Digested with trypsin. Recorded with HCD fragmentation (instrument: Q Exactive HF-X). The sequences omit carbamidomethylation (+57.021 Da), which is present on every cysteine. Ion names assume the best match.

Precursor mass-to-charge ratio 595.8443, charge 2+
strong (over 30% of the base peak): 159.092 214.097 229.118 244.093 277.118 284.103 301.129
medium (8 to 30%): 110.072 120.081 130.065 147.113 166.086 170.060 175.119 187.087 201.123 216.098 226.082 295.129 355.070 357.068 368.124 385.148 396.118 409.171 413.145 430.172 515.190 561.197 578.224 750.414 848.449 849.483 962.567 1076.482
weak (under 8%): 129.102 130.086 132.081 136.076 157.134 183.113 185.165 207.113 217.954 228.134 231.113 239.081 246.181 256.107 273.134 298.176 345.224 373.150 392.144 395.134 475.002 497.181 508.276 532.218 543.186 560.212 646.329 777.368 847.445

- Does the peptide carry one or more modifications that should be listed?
  Yes, a diglycine remnant of ubiquitin on K5.

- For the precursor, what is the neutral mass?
  By the relation M = (m/z − 1.00728) × 2, M is 1189.674 Da.

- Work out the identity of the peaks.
  imm. F at 120.081, y1-H2O at 129.102, y1-NH3 at 130.086, y1 at 147.113, a2 at 201.123, b2 at 229.118, y2 at 246.181, y4 at 508.276, y5 at 750.414, y6 at 849.483, y7 at 962.567

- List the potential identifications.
  VELVK(+114.04)DFVK (prob. 99%)

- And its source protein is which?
  ATP-citrate synthase (ACL1, A0A0K0NLA0), residues 1030 to 1038 (not unique: other genes encoding it, 1).